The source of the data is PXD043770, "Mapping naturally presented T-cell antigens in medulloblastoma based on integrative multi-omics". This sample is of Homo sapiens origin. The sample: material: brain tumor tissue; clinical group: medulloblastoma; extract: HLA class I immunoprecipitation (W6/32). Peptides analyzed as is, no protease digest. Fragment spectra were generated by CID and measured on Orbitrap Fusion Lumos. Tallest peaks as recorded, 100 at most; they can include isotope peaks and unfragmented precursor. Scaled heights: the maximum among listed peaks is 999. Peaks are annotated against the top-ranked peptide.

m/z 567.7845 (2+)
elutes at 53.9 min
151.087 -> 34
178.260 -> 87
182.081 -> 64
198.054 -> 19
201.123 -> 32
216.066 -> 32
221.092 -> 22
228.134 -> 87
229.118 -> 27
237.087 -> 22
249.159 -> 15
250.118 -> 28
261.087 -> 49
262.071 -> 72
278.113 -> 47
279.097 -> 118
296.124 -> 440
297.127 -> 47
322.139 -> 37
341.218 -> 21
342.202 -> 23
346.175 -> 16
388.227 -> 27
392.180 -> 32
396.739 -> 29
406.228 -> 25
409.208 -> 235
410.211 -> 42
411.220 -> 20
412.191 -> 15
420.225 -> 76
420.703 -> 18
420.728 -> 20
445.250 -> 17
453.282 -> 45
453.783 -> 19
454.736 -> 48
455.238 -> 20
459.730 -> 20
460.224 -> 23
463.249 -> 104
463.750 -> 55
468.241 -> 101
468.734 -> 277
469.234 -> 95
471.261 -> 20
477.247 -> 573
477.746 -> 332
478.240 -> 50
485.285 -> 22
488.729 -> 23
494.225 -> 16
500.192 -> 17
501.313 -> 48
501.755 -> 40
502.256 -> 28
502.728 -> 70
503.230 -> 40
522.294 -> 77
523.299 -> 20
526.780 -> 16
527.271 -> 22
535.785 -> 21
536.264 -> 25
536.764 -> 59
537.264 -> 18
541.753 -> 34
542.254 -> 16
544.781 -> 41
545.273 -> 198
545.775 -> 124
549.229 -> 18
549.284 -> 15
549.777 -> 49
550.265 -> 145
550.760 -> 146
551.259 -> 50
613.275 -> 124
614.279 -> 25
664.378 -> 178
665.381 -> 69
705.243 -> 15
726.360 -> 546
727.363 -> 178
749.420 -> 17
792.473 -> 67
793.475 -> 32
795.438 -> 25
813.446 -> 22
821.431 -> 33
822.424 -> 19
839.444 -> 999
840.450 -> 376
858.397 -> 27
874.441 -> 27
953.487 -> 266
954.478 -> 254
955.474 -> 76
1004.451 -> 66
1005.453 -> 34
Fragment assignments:
182.081	y1
228.134	internal NL
278.113	y2-H2O
279.097	y2-NH3
296.124	y2
297.127	y2 iso1
341.218	internal NLL
392.180	y3-NH3
409.208	y3
410.211	y3 iso1
411.220	b7-H2O²⁺
420.225	b7²⁺
420.728	b7²⁺ iso1
468.241	b8-H2O²⁺
468.734	b8-NH3²⁺
469.234	b8-NH3²⁺ iso1
477.247	b8²⁺
477.746	b8²⁺ iso1
500.192	b4
522.294	y4
523.299	y4 iso1
535.785	precursor-CH4SO²⁺
613.275	b5
614.279	b5 iso1
726.360	b6
727.363	b6 iso1
749.420	y6
821.431	b7-H2O
822.424	b7-NH3
839.444	b7
840.450	b7 iso1
953.487	b8
Putative peptide: M[+15.9949]THNLLLNY (99%)
Molecular formula: C50H79N13O15S; Theoretical neutral mass: 1133.5539 Da; Bonds covered: 6 of 8